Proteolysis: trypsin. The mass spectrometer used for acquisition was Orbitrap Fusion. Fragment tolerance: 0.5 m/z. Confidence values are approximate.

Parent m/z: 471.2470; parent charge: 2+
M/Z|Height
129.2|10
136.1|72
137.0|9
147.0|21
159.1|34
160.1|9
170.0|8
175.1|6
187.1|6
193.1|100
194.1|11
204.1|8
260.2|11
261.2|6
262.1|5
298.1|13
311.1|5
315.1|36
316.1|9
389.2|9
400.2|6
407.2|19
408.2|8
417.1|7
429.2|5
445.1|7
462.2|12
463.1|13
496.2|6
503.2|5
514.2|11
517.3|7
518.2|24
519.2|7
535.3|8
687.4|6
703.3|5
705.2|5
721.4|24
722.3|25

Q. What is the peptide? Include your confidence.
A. GYWQFLK (prob. 0.99)

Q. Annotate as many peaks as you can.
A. [(193.1, "a2+"), (136.1, "imm Y"), (159.1, "imm W"), (518.2, "b4-NH3+"), (721.4, "y5+"), (147.0, "y1+"), (407.2, "y3+ or b3+"), (462.2, "prec-H2O++"), (260.2, "y2+"), (389.2, "b3-H2O+"), (535.3, "y4+"), (204.1, "b2-NH3+"), (519.2, "b4-NH3+ isotope")]

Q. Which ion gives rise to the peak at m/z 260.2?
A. m/z 260.2 is identified as y2+, representing the last 2 residues (LK), charge 1+.

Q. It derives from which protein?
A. Putative secreted protein (Tery_0706, Q118D4), residues 157 to 163.

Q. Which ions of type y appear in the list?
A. y1, y2, y4 and y5.

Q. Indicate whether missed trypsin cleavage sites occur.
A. Missed sites: 0.